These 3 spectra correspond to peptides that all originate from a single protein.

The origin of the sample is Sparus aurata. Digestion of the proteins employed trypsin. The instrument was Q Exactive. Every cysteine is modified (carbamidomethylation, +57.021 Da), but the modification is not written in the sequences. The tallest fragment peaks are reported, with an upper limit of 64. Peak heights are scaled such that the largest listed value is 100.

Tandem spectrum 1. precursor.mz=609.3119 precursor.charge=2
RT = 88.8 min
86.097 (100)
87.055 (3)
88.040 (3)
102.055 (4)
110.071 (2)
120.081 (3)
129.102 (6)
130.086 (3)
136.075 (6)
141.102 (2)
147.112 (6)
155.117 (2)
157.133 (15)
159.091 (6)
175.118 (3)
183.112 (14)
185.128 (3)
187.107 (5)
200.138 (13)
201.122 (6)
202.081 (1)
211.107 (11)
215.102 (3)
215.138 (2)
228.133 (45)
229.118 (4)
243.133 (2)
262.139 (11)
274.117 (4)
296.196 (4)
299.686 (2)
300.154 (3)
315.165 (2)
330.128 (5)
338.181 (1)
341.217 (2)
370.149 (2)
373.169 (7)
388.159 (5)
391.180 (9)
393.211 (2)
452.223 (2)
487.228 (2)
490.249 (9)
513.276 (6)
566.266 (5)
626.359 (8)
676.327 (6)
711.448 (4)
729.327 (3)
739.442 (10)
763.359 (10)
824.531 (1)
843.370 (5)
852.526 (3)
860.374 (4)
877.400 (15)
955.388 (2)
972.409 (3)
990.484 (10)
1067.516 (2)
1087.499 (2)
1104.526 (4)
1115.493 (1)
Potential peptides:
#1 LNINSWVEDK, 99%
What each peak is: 86.097 (Imm-L/I) | 87.055 (Imm-N) | 88.040 (Imm-D) | 102.055 (Imm-E) | 129.102 (y_1-18) | 130.086 (y_1-17) | 147.112 (y_1) | 159.091 (Imm-W) | 200.138 (a_2) | 201.122 (int. VE-28) | 202.081 (int. NS) | 211.107 (b_2-17) | 228.133 (b_2) | 229.118 (int. VE) | 262.139 (y_2) | 274.117 (int. SW) | 315.165 (int. INS) | 341.217 (b_3) | 370.149 (int. NSW-18) | 373.169 (y_3-18) | 388.159 (int. NSW) | 391.180 (y_3) | 487.228 (y_8-17^2+) | 490.249 (y_4) | 676.327 (y_5) | 763.359 (y_6) | 860.374 (y_7-17) | 877.400 (y_7) | 990.484 (y_8) | 1087.499 (y_9-17) | 1104.526 (y_9)
Likely also present: LRNELLLENYNNYR/3 at m/z 608.65, with 175.118 (y_1) | 338.181 (y_2) | 452.223 (y_3) | 513.276 (b_4) | 566.266 (y_4) | 626.359 (b_5) | 729.327 (y_5) | 739.442 (b_6) | 843.370 (y_6) | 852.526 (b_7) | 972.409 (y_7)

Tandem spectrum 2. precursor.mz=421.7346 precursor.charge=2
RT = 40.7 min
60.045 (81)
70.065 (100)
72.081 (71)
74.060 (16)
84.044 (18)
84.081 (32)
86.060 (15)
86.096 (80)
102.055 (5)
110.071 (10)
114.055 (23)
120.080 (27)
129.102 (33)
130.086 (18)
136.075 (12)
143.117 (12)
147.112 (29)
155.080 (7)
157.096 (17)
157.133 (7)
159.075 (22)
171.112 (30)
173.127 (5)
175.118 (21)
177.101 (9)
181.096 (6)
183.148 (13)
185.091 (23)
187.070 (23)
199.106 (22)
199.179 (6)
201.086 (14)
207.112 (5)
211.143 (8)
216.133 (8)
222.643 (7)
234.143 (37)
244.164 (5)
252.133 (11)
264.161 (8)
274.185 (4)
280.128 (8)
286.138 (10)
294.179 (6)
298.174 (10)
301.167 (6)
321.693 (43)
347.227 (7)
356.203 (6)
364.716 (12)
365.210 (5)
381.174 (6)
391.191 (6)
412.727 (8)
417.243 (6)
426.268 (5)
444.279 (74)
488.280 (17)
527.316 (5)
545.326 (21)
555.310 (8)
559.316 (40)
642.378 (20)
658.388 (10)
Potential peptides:
#1 [Acetyl]-ASPTPLSK, 99%
What each peak is: 60.045 (Imm-S) | 70.065 (Imm-P) | 74.060 (Imm-T) | 84.081 (Imm-K-17) | 86.060 (a_1) | 86.096 (Imm-L/I) | 114.055 (b_1) | 129.102 (y_1-18) | 130.086 (y_1-17) | 147.112 (y_1) | 157.096 (int. SP-28) | 171.112 (int. PT-28) | 181.096 (int. PT-18) | 183.148 (int. PL-28) | 185.091 (int. SP) | 199.106 (int. PT) | 201.086 (b_2) | 211.143 (int. PL) | 216.133 (y_2-18) | 222.643 (y_4^2+) | 234.143 (y_2) | 264.161 (y_5-18^2+) | 280.128 (b_3-18) | 286.138 (int. SPT) | 298.174 (int. PLS) | 321.693 (y_6^2+) | 347.227 (y_3) | 356.203 (y_7-18^2+) | 365.210 (y_7^2+) | 381.174 (b_4-18) | 412.727 (precursor-18^2+) | 426.268 (y_4-18) | 444.279 (y_4) | 527.316 (y_5-18) | 545.326 (y_5) | 642.378 (y_6)

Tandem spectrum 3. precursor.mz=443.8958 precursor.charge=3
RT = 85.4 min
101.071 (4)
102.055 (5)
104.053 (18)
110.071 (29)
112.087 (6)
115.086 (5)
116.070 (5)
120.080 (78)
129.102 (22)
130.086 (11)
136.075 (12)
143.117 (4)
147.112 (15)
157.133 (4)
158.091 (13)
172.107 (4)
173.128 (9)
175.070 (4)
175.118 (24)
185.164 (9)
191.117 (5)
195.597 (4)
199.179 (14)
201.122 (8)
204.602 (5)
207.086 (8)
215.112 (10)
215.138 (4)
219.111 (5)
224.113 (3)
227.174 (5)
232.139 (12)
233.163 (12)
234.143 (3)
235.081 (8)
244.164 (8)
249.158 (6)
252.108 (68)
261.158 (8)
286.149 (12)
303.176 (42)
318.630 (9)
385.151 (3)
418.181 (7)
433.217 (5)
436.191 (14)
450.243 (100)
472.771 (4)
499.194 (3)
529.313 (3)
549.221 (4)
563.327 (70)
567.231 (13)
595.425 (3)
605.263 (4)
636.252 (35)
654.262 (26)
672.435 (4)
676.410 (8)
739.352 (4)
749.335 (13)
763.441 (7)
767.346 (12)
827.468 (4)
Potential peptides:
#1 HNPSMSILFAGR, 99%
What each peak is: 104.053 (Imm-M) | 110.071 (Imm-H) | 112.087 (Imm-R-17) | 120.080 (Imm-F) | 158.091 (y_1-17) | 173.128 (int. SI-28) | 175.118 (y_1) | 191.117 (int. FA-28) | 199.179 (int. IL-28) | 201.122 (int. SI) | 215.112 (y_2-17) | 219.111 (int. FA) | 224.113 (a_2) | 227.174 (int. IL) | 232.139 (y_2) | 233.163 (int. LF-28) | 235.081 (b_2-17) | 252.108 (b_2) | 261.158 (int. LF) | 286.149 (y_3-17) | 303.176 (y_3) | 318.630 (b_6-18^2+) | 418.181 (b_4-18) | 433.217 (y_4-17) | 436.191 (b_4) | 450.243 (y_4) | 549.221 (b_5-18) | 563.327 (y_5) | 567.231 (b_5) | 636.252 (b_6-18) | 654.262 (b_6) | 676.410 (y_6) | 739.352 (a_7) | 749.335 (b_7-18) | 763.441 (y_7) | 767.346 (b_7)

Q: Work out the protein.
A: Serpin B6 (LOC115569725, A0A671Z396).

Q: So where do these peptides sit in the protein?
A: ASPTPLSK (2-9), LNINSWVEDK (175-184), HNPSMSILFAGR (409-420).

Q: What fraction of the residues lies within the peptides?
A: The protein has 425 residues and they cover 30 of them (7%).